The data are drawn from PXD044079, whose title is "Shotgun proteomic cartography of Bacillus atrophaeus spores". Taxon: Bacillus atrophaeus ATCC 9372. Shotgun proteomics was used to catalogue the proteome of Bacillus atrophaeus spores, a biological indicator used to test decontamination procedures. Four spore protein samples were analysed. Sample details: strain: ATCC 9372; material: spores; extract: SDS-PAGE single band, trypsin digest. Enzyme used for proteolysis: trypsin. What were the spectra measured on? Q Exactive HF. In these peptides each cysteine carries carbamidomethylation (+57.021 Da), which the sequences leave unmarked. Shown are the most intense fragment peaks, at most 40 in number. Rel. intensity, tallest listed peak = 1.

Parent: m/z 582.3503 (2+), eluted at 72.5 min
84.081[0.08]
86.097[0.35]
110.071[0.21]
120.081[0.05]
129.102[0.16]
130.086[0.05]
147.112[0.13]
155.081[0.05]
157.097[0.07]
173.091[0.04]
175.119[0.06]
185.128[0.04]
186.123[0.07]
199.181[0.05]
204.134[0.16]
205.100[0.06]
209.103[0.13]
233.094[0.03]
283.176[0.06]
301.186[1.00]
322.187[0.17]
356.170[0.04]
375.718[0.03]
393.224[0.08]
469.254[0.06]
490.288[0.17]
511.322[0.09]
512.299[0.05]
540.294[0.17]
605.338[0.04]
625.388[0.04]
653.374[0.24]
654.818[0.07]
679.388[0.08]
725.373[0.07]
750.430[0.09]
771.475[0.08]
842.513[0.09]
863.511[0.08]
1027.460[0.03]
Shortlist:
* IAHAFLPIPGK, probability 99%
Chemical formula: C57H90N14O12; Theoretical neutral mass: 1162.6863 Da; Precursor mass error: -0.2 ppm; Share of listed intensity explained: 86%; Cleavages seen: 9 of 10; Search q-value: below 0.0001; Neutral mass: 1162.686 Da; Stretches of unproven order: I1-A2
Explained peaks:
m/z 84.08: imm K-NH3
m/z 86.10: imm L/I
m/z 110.07: imm H
m/z 120.08: imm F
m/z 129.10: y1-H2O
m/z 130.09: y1-NH3
m/z 147.11: y1
m/z 155.08: internal-PG
m/z 185.13: b2
m/z 186.12: y2-H2O
m/z 204.13: y2
m/z 209.10: internal-AH
m/z 283.18: y3-H2O
m/z 301.19: y3
m/z 322.19: b3
m/z 356.17: internal-HAF
m/z 375.72: b7 2+
m/z 393.22: b4
m/z 469.25: internal-HAFL
m/z 490.29: y9 2+
m/z 511.32: y5
m/z 512.30: a5
m/z 540.29: b5
m/z 653.37: b6
m/z 750.43: b7
m/z 771.48: y7
m/z 842.51: y8
m/z 863.51: b8